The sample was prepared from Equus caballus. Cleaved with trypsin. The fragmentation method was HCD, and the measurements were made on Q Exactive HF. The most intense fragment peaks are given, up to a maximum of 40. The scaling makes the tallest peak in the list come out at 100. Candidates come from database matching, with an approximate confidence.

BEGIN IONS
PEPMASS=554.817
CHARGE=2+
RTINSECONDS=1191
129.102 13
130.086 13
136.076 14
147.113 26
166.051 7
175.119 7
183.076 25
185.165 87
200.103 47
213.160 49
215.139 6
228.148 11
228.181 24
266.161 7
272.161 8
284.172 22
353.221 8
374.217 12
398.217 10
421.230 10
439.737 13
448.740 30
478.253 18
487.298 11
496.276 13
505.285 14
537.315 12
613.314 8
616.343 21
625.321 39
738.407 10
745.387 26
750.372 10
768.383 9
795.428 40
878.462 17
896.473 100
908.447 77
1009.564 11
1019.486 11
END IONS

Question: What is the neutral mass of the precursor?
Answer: 1107.619 Da = 2 × (m/z − 1.00728).

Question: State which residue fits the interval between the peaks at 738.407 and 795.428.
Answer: The gap is 57.021, which matches glycine (G), residue mass 57.021.

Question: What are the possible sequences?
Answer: VLTGIFGHHK [high, 99%]

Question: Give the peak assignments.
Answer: 147.113 y1, 284.172 y2, 421.230 y3, 478.253 y4, 625.321 y5, 738.407 y6, 795.428 y7, 398.217 y7++, 896.473 y8, 448.740 y8++, 1009.564 y9, 505.285 y9++, 213.160 b2, 129.102 y1-H2O, 130.086 y1-NH3, 266.161 y2-H2O, 878.462 y8-H2O, 439.737 y8-H2O++, 496.276 y9-H2O++, 353.221 b4-H2O, 185.165 a2, 215.139 int LT, 272.161 int LTG
Probably mixed in: AQYEEIAQR/2 at m/z 554.28, with 175.119 y1, 200.103 b2, 374.217 y3, 487.298 y4, 616.343 y5, 745.387 y6, 908.447 y7